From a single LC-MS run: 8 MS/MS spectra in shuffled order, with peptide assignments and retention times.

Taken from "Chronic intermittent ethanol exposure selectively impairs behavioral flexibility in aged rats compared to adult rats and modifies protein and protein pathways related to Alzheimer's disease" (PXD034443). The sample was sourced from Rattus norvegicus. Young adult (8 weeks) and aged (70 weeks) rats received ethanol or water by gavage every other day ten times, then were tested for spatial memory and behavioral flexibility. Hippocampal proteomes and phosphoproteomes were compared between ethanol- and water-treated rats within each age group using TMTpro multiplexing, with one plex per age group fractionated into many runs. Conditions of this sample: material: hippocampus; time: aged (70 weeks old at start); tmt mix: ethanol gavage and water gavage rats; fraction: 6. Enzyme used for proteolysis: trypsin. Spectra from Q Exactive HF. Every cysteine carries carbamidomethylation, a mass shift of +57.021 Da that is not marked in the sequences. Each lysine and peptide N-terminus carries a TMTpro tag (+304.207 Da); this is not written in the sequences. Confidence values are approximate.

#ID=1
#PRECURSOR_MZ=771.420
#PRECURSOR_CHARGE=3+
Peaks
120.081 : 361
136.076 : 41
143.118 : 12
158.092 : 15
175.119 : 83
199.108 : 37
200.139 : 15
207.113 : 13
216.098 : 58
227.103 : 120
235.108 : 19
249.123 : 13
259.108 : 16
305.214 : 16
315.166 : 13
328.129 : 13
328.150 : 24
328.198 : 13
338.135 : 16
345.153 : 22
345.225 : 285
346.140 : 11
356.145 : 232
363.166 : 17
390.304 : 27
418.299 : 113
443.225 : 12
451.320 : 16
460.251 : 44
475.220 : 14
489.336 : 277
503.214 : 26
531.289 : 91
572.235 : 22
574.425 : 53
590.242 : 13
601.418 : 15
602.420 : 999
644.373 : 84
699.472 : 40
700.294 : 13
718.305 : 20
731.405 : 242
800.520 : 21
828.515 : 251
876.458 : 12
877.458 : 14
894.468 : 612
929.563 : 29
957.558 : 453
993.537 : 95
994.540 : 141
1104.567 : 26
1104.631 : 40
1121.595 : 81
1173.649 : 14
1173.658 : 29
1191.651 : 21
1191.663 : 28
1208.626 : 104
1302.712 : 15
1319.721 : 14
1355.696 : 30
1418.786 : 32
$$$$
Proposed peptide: IALPEEFSQVYSLADGIR - 99%
Ion assignments: 120.081: imm. F, 136.076: imm. Y, 158.092: y1-NH3, 175.119: y1, 199.108: int PE-CO, 207.113: int FS-CO, 216.098: int SQ, 227.103: int PE, 235.108: int FS, 305.214: tag ion, 315.166: int SQV, 328.198: y3-NH3, 338.135: int PEE-H2O, 345.225: y3, 356.145: int PEE, 363.166: int FSQ, 390.304: a1, 418.299: b1, 443.225: y4-NH3, 460.251: y4, 489.336: b2, 503.214: int PEEF, 531.289: y5, 574.425: a3, 590.242: int PEEFS, 602.420: b3, 644.373: y6, 699.472: b4, 718.305: int PEEFSQ, 731.405: y7, 800.520: a5, 828.515: b5, 876.458: y8-H2O, 894.468: y8, 929.563: a6, 957.558: b6, 993.537: y9, 1104.567: y10-NH3, 1104.631: b7, 1121.595: y10, 1173.649: b8-H2O, 1191.663: b8, 1208.626: y11, 1319.721: b9, 1355.696: y12, 1418.786: b10
Retention time: 99.5 min

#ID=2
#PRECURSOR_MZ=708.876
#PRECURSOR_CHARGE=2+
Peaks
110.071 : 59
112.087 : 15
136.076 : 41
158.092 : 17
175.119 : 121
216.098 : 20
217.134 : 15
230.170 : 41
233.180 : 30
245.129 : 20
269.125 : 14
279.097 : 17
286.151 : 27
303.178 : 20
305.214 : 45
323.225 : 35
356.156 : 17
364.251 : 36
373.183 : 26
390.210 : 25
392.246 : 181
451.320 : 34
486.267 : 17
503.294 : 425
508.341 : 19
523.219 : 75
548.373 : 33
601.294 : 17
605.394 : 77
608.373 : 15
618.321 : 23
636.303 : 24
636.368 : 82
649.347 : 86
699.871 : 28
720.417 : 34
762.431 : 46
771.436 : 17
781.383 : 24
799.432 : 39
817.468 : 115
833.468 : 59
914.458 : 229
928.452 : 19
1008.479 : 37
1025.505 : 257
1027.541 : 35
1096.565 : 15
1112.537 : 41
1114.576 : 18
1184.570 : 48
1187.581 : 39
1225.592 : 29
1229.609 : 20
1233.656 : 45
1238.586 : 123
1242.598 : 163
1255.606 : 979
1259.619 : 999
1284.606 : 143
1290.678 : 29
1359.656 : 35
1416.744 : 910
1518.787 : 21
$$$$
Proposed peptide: SPFYDLSQR - 99%
Ion assignments: 112.087: imm. R-NH3, 136.076: imm. Y, 158.092: y1-NH3, 175.119: y1, 286.151: y2-NH3, 303.178: y2, 305.214: tag ion, 364.251: a1, 373.183: y3-NH3, 390.210: y3, 392.246: b1, 486.267: y4-NH3, 503.294: y4, 523.219: int PFYD, 601.294: y5-NH3, 608.373: a3, 618.321: y5, 636.303: int PFYDL, 636.368: b3, 699.871: p-H2O(2+), 771.436: a4, 781.383: y6, 799.432: b4, 914.458: b5, 928.452: y7, 1008.479: y8-NH3, 1025.505: y8, 1027.541: b6, 1096.565: b7-H2O, 1114.576: b7, 1416.744: p
Retention time: 59.7 min

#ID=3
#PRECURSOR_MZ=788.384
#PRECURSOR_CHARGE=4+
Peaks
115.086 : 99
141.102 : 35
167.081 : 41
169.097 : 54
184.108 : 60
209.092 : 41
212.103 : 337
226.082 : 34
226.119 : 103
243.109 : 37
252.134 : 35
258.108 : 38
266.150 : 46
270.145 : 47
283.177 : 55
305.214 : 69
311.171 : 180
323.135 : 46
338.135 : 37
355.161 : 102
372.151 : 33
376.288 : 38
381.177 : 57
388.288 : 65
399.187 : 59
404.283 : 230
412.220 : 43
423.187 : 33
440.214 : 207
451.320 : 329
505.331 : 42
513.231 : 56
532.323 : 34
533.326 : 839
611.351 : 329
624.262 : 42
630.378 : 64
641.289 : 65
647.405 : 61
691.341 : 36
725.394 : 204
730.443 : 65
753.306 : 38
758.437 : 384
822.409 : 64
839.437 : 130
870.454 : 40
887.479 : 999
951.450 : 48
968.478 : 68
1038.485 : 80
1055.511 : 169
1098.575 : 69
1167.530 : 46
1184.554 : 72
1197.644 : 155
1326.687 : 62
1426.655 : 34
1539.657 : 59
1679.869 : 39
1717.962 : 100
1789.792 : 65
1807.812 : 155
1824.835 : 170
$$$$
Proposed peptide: VEPQEPNVEPATENQESENNCK - 99%
Ion assignments: 141.102: int PA-CO, 169.097: int PA, 184.108: int PN-CO, 212.103: int PN, 226.119: int PQ, 243.109: int NQ, 252.134: int PAT-H2O, 258.108: int QE, 270.145: int PAT, 305.214: tag ion, 311.171: int PNV, 355.161: int EPQ, 372.151: int ENQ, 376.288: a1, 399.187: int EPAT, 404.283: b1, 440.214: int EPNV, 451.320: y1, 505.331: a2, 513.231: int PATEN, 533.326: b2, 611.351: y2, 630.378: b3, 641.289: int PATENQ, 725.394: y3, 730.443: a4, 758.437: b4, 822.409: y4-NH3, 839.437: y4, 870.454: b5-NH3, 887.479: b5, 951.450: y5-NH3, 968.478: y5, 1038.485: y6-NH3, 1055.511: y6, 1098.575: b7, 1167.530: y7-NH3, 1184.554: y7, 1197.644: b8, 1326.687: b9, 1426.655: y9, 1807.812: y13-NH3, 1824.835: y13
Retention time: 48.6 min

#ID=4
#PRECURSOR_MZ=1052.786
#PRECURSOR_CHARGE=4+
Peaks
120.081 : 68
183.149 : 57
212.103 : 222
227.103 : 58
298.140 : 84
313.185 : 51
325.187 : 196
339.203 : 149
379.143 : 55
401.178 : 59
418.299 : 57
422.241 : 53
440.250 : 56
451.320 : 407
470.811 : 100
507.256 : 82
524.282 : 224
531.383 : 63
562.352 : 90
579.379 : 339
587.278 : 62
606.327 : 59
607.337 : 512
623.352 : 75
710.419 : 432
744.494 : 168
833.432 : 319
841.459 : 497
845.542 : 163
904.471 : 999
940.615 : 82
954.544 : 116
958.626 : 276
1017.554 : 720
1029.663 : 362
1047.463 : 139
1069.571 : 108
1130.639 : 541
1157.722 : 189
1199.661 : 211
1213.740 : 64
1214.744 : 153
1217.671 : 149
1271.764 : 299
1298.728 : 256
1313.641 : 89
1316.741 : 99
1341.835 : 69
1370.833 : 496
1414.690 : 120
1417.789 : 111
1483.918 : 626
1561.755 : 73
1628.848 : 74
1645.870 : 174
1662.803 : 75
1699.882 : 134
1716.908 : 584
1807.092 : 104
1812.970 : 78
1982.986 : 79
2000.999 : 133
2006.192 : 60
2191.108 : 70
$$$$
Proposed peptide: SSQPEALLSVTNNALCFAPLQTFTDEDIMMQK - 99%
Ion assignments: 120.081: imm. F, 227.103: int PE, 298.140: int PEA, 339.203: int PLQ, 379.143: int CFA, 401.178: int TNNA, 440.250: int PLQT, 451.320: y1, 562.352: y2-NH3, 579.379: y2, 607.337: b3, 710.419: y3, 833.432: b5, 841.459: y4, 904.471: b6, 954.544: y5, 1017.554: b7, 1069.571: y6, 1130.639: b8, 1199.661: b9-H2O, 1217.671: b9, 1298.728: b10-H2O, 1313.641: y8, 1316.741: b10, 1414.690: y9, 1417.789: b11, 1561.755: y10, 1628.848: b13-NH3, 1645.870: b13, 1662.803: y11, 1699.882: b14-NH3, 1716.908: b14, 1812.970: b15-NH3, 1982.986: y14-H2O, 2000.999: y14, 2191.108: b18-NH3
Retention time: 104.9 min

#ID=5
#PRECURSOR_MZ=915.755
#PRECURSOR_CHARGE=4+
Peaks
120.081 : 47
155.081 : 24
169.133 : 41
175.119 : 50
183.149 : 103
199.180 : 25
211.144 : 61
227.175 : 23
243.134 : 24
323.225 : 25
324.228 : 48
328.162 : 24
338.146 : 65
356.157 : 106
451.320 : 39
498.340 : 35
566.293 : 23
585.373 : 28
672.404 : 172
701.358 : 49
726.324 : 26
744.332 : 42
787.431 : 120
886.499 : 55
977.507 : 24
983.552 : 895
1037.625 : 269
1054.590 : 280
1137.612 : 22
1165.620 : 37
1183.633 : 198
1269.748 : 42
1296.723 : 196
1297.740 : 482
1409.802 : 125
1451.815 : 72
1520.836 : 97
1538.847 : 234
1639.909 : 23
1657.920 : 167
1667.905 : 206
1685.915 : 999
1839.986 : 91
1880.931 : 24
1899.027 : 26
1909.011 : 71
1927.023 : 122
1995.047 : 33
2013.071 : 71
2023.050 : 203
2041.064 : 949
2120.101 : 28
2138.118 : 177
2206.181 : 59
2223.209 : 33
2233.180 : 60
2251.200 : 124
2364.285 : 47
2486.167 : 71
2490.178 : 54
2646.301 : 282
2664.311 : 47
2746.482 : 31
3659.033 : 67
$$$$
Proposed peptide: NEGKPYPGSFPGSNPILLEAPVDSSPLIR - 99%
Ion assignments: 120.081: imm. F, 155.081: int PG, 175.119: y1, 183.149: int PI-CO, 199.180: int IL-CO, 211.144: int PI, 227.175: int IL, 243.134: int LE, 324.228: int PIL, 356.157: int PGSN, 498.340: y4, 566.293: int PGSNPI, 585.373: y5, 672.404: y6, 787.431: y7, 886.499: y8, 983.552: y9, 1037.625: b4, 1054.590: y10, 1165.620: y11-H2O, 1183.633: y11, 1269.748: a6, 1296.723: y12, 1297.740: b6, 1409.802: y13, 1451.815: b8, 1520.836: b9-H2O, 1538.847: b9, 1657.920: a10, 1667.905: b10-H2O, 1685.915: b10, 1839.986: b12, 1899.027: a13, 1909.011: b13-H2O, 1927.023: b13, 2013.071: a14, 2023.050: b14-H2O, 2041.064: b14, 2120.101: b15-H2O, 2138.118: b15, 2223.209: a16, 2233.180: b16-H2O, 2251.200: b16, 2364.285: b17
Retention time: 88.1 min

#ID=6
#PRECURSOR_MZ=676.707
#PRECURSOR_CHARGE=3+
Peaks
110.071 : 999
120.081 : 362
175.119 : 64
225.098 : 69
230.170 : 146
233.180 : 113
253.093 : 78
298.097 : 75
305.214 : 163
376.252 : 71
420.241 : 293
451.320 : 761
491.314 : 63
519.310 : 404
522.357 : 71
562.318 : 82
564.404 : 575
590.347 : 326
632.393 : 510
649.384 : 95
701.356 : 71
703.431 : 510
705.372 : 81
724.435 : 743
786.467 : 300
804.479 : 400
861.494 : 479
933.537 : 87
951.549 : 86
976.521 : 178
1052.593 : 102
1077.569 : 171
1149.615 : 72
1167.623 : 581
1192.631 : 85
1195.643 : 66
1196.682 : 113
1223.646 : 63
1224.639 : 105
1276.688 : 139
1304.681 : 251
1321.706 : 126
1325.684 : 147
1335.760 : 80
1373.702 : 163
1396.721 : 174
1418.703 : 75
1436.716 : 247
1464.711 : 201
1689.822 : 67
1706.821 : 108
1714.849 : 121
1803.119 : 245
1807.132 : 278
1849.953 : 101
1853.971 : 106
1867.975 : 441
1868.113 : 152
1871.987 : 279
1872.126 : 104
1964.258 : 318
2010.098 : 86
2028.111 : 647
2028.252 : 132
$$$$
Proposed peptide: DVIATFTDHCIK - 99%
Ion assignments: 110.071: imm. H, 120.081: imm. F, 225.098: int DH-CO, 253.093: int DH, 298.097: int HC, 305.214: tag ion, 420.241: b1, 451.320: y1, 491.314: a2, 519.310: b2, 564.404: y2, 632.393: b3, 703.431: b4, 724.435: y3, 786.467: b5-H2O, 804.479: b5, 861.494: y4, 933.537: b6-H2O, 951.549: b6, 976.521: y5, 1052.593: b7, 1077.569: y6, 1149.615: b8-H2O, 1167.623: b8, 1224.639: y7, 1276.688: a9, 1304.681: b9, 1325.684: y8, 1396.721: y9, 1436.716: a10, 1464.711: b10, 2028.111: p
Retention time: 68.3 min

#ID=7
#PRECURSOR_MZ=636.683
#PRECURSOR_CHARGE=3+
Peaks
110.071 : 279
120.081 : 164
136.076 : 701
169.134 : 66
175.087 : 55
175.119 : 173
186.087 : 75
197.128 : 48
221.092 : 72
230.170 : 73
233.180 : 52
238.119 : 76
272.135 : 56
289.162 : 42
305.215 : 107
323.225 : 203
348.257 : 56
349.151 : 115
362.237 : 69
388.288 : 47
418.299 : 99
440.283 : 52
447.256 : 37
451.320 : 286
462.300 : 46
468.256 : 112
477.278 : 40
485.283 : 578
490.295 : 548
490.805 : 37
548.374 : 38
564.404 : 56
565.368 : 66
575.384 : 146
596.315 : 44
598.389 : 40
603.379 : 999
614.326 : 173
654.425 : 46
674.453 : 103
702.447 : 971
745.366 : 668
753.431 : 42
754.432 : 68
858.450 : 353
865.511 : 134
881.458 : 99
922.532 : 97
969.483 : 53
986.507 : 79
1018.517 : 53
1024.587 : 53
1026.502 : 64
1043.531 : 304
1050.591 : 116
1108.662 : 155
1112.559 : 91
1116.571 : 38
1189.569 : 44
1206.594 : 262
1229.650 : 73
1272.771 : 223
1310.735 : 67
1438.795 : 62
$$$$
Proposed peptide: GQLVYGQLMEPVNR - 99%
Ion assignments: 136.076: imm. Y, 169.134: int PV-CO, 175.119: y1, 186.087: int GQ, 197.128: int PV, 221.092: int YG, 272.135: y2-NH3, 289.162: y2, 305.215: tag ion, 349.151: int YGQ, 362.237: b1, 462.300: a2, 468.256: y4-NH3, 485.283: y4, 490.295: b2, 575.384: a3, 596.315: y5-H2O, 603.379: b3, 614.326: y5, 674.453: a4, 702.447: b4, 745.366: y6, 858.450: y7, 865.511: b5, 922.532: b6, 969.483: y8-NH3, 986.507: y8, 1026.502: y9-NH3, 1043.531: y9, 1050.591: b7, 1189.569: y10-NH3, 1206.594: y10
Retention time: 71.1 min

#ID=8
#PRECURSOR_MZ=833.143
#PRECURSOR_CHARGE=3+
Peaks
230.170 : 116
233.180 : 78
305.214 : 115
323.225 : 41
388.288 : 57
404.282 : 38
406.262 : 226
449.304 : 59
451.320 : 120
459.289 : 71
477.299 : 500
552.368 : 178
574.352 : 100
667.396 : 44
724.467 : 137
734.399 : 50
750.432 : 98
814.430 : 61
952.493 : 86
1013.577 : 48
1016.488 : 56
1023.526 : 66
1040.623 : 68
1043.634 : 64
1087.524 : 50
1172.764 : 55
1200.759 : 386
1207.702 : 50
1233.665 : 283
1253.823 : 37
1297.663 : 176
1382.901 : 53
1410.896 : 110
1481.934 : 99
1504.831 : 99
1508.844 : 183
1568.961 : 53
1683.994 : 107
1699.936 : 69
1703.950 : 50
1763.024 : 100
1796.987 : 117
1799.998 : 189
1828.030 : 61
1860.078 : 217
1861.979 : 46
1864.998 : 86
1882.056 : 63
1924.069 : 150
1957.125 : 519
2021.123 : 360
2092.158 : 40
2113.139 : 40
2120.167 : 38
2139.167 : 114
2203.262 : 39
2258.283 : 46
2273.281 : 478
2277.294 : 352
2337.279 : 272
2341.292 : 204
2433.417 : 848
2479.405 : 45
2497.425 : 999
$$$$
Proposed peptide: TAPPPKPLASDM(+15.99)DTK - 99%
Ion assignments: 305.214: tag ion, 406.262: b1, 449.304: a2, 451.320: y1, 459.289: b2-H2O, 477.299: b2, 552.368: y2, 574.352: b3, 667.396: y3, 724.467: int PPPK, 750.432: y4-CH4SO, 814.430: y4, 952.493: y6-CH4SO, 1016.488: y6, 1023.526: y7-CH4SO, 1087.524: y7, 1172.764: a6, 1200.759: b6, 1233.665: y9-CH4SO, 1297.663: y9, 1382.901: a8, 1410.896: b8, 1481.934: b9, 1568.961: b10, 1683.994: b11, 1763.024: y11-CH4SO, 1860.078: y12-CH4SO, 1882.056: b13-CH4SO, 1924.069: y12, 1957.125: y13-CH4SO, 2021.123: y13, 2092.158: y14, 2497.425: p
Retention time: 45.6 min